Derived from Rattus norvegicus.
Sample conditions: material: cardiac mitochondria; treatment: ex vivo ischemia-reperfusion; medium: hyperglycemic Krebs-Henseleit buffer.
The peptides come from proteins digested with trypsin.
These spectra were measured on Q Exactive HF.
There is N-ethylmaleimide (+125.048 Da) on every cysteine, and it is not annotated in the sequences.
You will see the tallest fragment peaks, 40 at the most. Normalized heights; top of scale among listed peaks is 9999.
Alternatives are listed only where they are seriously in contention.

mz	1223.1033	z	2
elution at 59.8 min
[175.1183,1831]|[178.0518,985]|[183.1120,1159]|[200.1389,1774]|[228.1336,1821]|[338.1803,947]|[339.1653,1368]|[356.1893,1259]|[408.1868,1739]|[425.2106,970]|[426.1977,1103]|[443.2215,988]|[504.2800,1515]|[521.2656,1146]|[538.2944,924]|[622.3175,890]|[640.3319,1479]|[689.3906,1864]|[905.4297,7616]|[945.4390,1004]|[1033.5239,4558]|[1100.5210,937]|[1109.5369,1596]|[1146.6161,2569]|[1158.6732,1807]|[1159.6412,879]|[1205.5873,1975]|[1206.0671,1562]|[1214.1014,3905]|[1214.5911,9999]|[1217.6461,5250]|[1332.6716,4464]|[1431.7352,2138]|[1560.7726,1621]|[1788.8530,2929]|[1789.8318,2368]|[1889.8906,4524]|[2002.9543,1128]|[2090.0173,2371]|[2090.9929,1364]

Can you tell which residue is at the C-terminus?
R = arginine.

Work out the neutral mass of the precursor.
The value is 2444.192 Da, the product of (m/z − 1.00728) and 2.

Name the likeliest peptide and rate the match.
QVQSLTCEVDALKGTNESLER - 0.99

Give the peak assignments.
mz,ion
175.1183,y1
504.2800,y4
905.4297,y8
1033.5239,y9
1146.6161,y10
1217.6461,y11
1332.6716,y12
1431.7352,y13
1560.7726,y14
1788.8530,y15
1889.8906,y16
945.4390,y16^2+
2002.9543,y17
2090.0173,y18
1109.5369,y19^2+
228.1336,b2
356.1893,b3
443.2215,b4
1100.5210,y19-H2O^2+
338.1803,b3-H2O
339.1653,b3-NH3
425.2106,b4-H2O
426.1977,b4-NH3
538.2944,b5-H2O
640.3319,b6-NH3
200.1389,a2
1214.1014,prec-H2O^2+
1214.5911,prec-NH3^2+

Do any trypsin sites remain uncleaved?
1 missed: after K13.

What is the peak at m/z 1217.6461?
That's y11 at m/z 1217.6461, in other words the last 11 residues (ALKGTNESLER), charge 1+.

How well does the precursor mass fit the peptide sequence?
The calculated value is m/z 1223.0999, and the resulting error is +2.8 ppm.